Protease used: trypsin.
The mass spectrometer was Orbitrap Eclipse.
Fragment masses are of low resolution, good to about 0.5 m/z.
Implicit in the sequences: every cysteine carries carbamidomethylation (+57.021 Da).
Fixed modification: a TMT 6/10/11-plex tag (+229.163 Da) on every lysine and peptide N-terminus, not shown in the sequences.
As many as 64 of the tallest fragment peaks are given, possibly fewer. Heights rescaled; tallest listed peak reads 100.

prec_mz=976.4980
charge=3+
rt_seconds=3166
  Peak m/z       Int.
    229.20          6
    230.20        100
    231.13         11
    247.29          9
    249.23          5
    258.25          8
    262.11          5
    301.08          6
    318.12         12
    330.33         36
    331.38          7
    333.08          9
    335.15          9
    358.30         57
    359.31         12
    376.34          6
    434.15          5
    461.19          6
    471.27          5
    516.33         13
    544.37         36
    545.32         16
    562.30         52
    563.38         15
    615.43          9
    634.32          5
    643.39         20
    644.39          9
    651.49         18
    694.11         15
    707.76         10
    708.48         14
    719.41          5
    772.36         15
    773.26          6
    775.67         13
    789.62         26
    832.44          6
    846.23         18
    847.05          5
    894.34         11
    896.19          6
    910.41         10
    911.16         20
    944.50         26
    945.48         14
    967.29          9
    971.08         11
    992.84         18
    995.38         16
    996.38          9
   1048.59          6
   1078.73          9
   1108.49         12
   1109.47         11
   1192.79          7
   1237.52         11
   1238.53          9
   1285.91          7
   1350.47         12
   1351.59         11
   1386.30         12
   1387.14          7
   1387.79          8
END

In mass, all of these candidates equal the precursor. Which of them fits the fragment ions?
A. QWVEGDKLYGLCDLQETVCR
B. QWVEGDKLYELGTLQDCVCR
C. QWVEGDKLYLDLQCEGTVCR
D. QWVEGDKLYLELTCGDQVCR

D

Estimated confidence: confident
Peak assignments: {"b1": 358.30, "y4": 562.30, "a1": 330.33, "b2": 544.37, "b9++": 789.62, "b6": 944.50, "b3": 643.39, "y14++": 992.84, "b7++": 651.49, "b10++": 846.23, "b2 13C": 545.32, "y8": 995.38, "b4": 772.36, "y4 13C": 563.38, "b6 13C": 945.48, "a2": 516.33, "y2-NH3": 318.12, "y9": 1108.49, "b1 13C": 359.31, "y10": 1237.52, "y7": 894.34, "b11++": 910.41, "b12++": 967.29, "y8 13C": 996.38, "y2": 335.15, "y16++": 1078.73, "y10 13C": 1238.53, "a3": 615.43, "b3 13C": 644.39, "y18++": 1192.79, "y19++": 1285.91, "b4 13C": 773.26, "y3": 434.15, "y16+++": 719.41}